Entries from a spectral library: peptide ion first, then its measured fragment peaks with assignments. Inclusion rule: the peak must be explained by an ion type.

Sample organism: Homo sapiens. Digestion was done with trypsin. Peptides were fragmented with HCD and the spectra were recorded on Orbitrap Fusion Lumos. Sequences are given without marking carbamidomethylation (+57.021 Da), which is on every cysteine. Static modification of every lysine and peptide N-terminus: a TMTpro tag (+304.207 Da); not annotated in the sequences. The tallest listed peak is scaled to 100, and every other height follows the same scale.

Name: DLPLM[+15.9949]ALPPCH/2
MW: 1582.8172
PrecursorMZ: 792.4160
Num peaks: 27
110.071 15 Imm-H
156.077 19 y1
298.097 4 y2-H2O
305.214 13 intact tag
316.107 9 y2
355.144 14 int. PPC
358.180 6 int. PLM[+15.9949]
392.247 4 a1
413.160 19 y3
420.242 27 b1
492.203 3 y4-H2O
505.331 5 a2
510.213 100 y4
533.326 33 b2
715.467 3 a4
743.463 20 b4
826.500 8 b5-CH4SO
827.503 8 b5-CH4SO 13C
890.498 11 b5
891.501 11 b5 13C
897.537 14 b6-CH4SO
898.540 16 b6-CH4SO 13C
961.536 21 b6
962.538 23 b6 13C
1010.621 12 b7-CH4SO
1046.626 4 a7
1074.619 11 b7
P(correct): 99%

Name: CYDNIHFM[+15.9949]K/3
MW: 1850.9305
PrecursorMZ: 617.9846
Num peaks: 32
110.071 65 Imm-H
120.081 3 Imm-F
136.076 6 Imm-Y
257.140 11 int. HF-CO
279.097 3 int. YD
285.134 8 int. HF
305.214 9 intact tag
365.193 3 int. NIH
393.140 3 int. YDN
409.746 15 y4-CH4SO++
441.745 18 y4++
451.320 28 y1
465.246 20 b1
534.357 50 y2-CH4SO
554.265 28 b6++
596.652 27 p-CH4SO+++
598.356 15 y2
627.799 8 b7++
628.307 12 b2
681.426 55 y3-CH4SO
743.336 36 b3
745.424 25 y3
818.485 25 y4-CH4SO
829.384 9 a4
857.378 100 b4
882.483 11 y4
931.569 3 y5-CH4SO
942.467 26 a5
970.462 83 b5
1079.526 4 a6
1107.521 10 b6
1254.592 3 b7
P(correct): 99%

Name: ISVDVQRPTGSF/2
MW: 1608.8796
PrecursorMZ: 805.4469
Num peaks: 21
120.081 8 Imm-F
305.214 22 intact tag
343.161 5 int. DVQ
390.303 19 a1
418.299 40 b1
505.330 10 b2
508.240 21 y5
551.831 27 b7++
604.400 6 b3
647.313 7 y6-NH3
719.426 52 b4
722.911 5 b11++
796.443 9 p-H2O++
818.495 13 b5
891.467 100 y8
946.551 12 b6
989.469 4 y9-NH3
1006.494 15 y9
1085.626 18 b7-NH3
1105.562 9 y10
1192.594 64 y11
P(correct): 99%

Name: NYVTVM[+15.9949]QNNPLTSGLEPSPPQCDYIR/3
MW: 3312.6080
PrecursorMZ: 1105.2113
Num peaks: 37
175.119 6 y1
183.149 7 int. PL-CO
211.144 5 int. PL
294.181 8 int. PLT-H2O
305.214 4 intact tag
312.191 5 int. PLT
419.258 9 b1
451.266 14 y3
476.221 7 y7++
504.187 5 int. M[+15.9949]QNN
524.747 44 y8++
554.327 4 a2
582.321 10 b2
598.228 4 int. PPQCD
681.389 28 b3
726.325 5 y5
782.437 28 b4
863.496 10 b5-H2O
881.505 40 b5
951.437 12 y7
964.544 4 b6-CH4SO
1028.540 14 b6
1048.488 30 y8
1135.515 4 y9
1156.598 8 b7
1232.573 100 y10
1270.645 7 b8
1320.689 7 b9-CH4SO
1343.605 4 y11-H2O
1361.615 23 y11
1367.654 7 b9-NH3
1384.685 21 b9
1474.704 5 y12
1531.720 7 y13
1618.756 10 y14
1719.803 8 y15
1720.803 11 y15 13C
P(correct): 99%

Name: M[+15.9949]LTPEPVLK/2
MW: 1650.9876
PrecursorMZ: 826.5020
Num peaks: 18
305.214 60 intact tag
451.321 87 y1
452.250 33 b1
501.336 20 b2-CH4SO
564.405 42 y2
565.336 13 b2
602.384 51 b3-CH4SO
666.382 37 b3
760.526 98 y4
794.501 16 p-CH4SO++
828.481 21 b5-CH4SO
892.477 19 b5
893.480 20 b5 13C
986.621 88 y6
987.623 100 y6 13C
1087.667 17 y7
1088.674 21 y7 13C
1137.680 11 b8-CH4SO
P(correct): 99%